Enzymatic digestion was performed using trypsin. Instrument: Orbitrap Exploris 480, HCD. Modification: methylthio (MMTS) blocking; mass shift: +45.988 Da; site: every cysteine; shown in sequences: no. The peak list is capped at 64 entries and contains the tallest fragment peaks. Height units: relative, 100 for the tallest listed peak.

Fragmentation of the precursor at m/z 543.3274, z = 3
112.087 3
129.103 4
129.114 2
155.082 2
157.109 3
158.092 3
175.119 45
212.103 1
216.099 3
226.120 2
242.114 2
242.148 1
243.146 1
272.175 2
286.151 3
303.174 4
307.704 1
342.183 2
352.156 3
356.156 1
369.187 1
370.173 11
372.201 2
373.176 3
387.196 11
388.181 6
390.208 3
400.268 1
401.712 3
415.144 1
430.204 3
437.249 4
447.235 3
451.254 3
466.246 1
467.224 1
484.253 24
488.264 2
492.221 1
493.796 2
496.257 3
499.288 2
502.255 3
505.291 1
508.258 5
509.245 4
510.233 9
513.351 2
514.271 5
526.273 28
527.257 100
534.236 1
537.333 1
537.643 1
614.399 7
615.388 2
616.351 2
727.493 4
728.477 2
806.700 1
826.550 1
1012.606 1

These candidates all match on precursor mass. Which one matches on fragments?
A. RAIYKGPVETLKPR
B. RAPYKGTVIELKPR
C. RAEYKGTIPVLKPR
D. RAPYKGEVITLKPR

Choice D (RAPYKGEVITLKPR). Ion matches (b and y): 6 for A, 9 for B, 4 for C and 13 for D.

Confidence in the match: near certain
Assignments: imm. R-NH3 (112.087) | a1 (129.114) | y1-H2O (157.109) | y1-NH3 (158.092) | y1 (175.119) | y2 (272.175) | y5 2+ (307.704) | y3 (400.268) | b7 2+ (401.712) | b8 2+ (451.254) | b4 (488.264) | y4 (513.351) | precursor-H2O 3+ (537.333) | precursor-NH3 3+ (537.643) | y5 (614.399) | b5 (616.351) | y6 (727.493) | y7 (826.550) | y9 (1012.606)